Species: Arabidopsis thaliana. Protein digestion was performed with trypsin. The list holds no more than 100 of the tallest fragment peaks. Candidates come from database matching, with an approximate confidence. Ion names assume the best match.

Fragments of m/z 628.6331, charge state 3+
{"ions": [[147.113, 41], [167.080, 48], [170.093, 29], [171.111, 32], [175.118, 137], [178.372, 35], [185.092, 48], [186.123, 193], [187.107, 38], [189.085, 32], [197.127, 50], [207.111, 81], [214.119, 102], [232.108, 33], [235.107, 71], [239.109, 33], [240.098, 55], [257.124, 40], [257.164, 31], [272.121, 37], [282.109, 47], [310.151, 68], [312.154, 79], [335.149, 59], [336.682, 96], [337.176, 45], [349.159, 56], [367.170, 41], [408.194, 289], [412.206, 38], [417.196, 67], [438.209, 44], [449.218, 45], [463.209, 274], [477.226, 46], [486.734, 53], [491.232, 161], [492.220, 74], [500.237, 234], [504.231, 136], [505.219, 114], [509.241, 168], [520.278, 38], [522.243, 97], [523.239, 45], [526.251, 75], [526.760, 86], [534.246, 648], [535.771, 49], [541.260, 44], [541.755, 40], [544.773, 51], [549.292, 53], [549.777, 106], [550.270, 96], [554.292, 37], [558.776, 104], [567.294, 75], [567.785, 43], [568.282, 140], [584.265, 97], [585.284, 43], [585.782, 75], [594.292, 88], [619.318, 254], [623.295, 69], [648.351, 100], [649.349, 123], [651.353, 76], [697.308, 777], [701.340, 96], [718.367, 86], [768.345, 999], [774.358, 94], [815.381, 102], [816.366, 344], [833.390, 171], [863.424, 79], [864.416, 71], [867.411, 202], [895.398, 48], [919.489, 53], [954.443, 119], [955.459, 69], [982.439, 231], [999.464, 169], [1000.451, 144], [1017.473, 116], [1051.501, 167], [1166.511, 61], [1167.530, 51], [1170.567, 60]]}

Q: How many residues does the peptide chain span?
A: Peptide length = 16 residues.

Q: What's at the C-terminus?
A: The residue is arginine (R).

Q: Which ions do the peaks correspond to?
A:
m/z 175.118: y(1) +R
m/z 335.149: y(2) +C(+57.02)
m/z 463.209: y(3) +Q
m/z 232.108: y(3)^2
m/z 534.246: y(4) +A
m/z 697.308: y(5) +Y
m/z 349.159: y(5)^2
m/z 768.345: y(6) +A
m/z 867.411: y(7) +V
m/z 954.443: y(8) +S
m/z 1051.501: y(9) +P
m/z 526.251: y(9)^2
m/z 257.124: b(2) +QQ
m/z 522.243: b(4) +QH
m/z 310.151: b(5)^2 +P
m/z 718.367: b(6) +V
m/z 833.390: b(7) +D
m/z 417.196: b(7)^2
m/z 1017.473: b(9) +PS
m/z 509.241: b(9)^2
m/z 558.776: b(10)^2 +V
m/z 594.292: b(11)^2 +A
m/z 240.098: b(2)-NH3
m/z 367.170: b(3)-H2O
m/z 504.231: b(4)-H2O
m/z 505.219: b(4)-NH3
m/z 701.340: b(6)-NH3
m/z 815.381: b(7)-H2O
m/z 816.366: b(7)-NH3
m/z 408.194: b(7)-H2O^2
m/z 999.464: b(9)-H2O
m/z 1000.451: b(9)-NH3
m/z 500.237: b(9)-H2O^2
m/z 549.777: b(10)-H2O^2
m/z 1170.567: b(11)-NH3
m/z 585.284: b(11)-H2O^2
m/z 585.782: b(11)-NH3^2
m/z 167.080: int PS-H2O
m/z 171.111: int VA
m/z 185.092: int PS
m/z 187.107: int SV
m/z 197.127: int PV
m/z 207.111: int AY-CO
m/z 235.107: int AY
m/z 312.154: int PVD

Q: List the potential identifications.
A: QQQHPVDPSVAYAQC(+57.02)R, 0.99

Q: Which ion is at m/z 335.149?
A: m/z 335.149 = y(2); the last 2 residues (CR), charge 1+.

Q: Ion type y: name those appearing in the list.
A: y1, y2, y3, y4, y5, y6, y7, y8 and y9.

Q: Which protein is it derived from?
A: Uncharacterized protein T6H20.50 (T6H20.50, Q9STG4), residues 569 to 584; it is shared, with other genes numbering 5.

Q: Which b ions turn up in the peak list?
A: b2, b4, b5, b6, b7, b9, b10 and b11.